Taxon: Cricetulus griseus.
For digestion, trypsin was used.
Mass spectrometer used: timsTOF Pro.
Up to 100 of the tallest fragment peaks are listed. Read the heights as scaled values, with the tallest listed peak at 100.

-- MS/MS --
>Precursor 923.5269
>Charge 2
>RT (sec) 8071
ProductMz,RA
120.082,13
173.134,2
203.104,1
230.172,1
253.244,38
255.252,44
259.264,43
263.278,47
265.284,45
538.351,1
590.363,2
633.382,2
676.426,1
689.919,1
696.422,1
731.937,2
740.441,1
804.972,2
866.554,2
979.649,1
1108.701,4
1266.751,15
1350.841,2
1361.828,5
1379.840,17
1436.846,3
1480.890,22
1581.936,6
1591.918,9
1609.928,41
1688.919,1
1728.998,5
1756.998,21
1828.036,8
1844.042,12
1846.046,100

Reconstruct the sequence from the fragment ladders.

Precursor at m/z 923.5269 and 2+, hence neutral mass 1845.039 Da.

b series, read from the N-terminus, beginning at a proton (1.007):
b2 866.554: +865.547 = a gap (could be E + K(+304.21), after taking off the terminal +304.21, in either order)
b3 979.649: +113.095 = L/I
b4 1108.701: +129.052 = E
b6 1266.751: +158.050 = a gap (could be A + S, or G + T, in either order)
b7 1379.840: +113.089 = L/I
b8 1480.890: +101.050 = T
b9 1609.928: +129.038 = E
b10 1756.998: +147.070 = F
How far from the last b ion to MH+ minus water? 71.04 = A

What the steps support is (865.547 Da)LE(158.050 Da)LTEFA; they leave the rest open. L = Leu or Ile.

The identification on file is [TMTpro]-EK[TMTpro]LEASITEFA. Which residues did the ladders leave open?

[TMTpro]-EK[TMTpro] weighs 865.552, for the gap of 865.547.
AS weighs 158.069, for the gap of 158.050.
The peptide's calculated mass is 1845.038 Da.

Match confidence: 0.99
Matched peaks:
866.554,b2+
979.649,b3+
1108.701,b4+
590.363,b5++
1266.751,b6+
1379.840,b7+
1480.890,b8+
1609.928,b9+
1756.998,b10+
1361.828,b7-H2O+
731.937,b8-H2O++
1591.918,b9-H2O+
1581.936,a9+
1728.998,a10+
1846.046,precursor+
120.082,imm. F